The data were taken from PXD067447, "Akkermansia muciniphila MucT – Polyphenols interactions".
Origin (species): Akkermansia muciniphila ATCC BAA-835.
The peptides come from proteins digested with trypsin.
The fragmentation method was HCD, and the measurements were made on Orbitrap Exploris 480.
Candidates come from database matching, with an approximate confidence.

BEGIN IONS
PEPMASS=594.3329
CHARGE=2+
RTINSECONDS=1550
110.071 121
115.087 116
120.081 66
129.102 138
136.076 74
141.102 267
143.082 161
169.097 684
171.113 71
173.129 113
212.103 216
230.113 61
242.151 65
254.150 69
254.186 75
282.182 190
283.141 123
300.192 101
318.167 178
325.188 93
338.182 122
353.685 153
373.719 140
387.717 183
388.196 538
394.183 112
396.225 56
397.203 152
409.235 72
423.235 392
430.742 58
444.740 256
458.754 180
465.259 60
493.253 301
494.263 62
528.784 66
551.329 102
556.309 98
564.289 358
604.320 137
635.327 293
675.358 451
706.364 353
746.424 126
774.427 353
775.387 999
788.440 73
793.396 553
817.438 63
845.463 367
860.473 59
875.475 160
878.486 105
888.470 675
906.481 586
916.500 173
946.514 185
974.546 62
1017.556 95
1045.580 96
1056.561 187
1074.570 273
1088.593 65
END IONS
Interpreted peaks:
- b3-H2O, 212.103
- b3, 230.113
- b4-H2O, 325.188
- y8++, 423.235
- y8, 845.463
Leading candidate: TGALWAVSGGLR
Certainty: 0.45
Alternative assignments: TGALAWVSGGLR - 0.15; another sequence or form - 0.40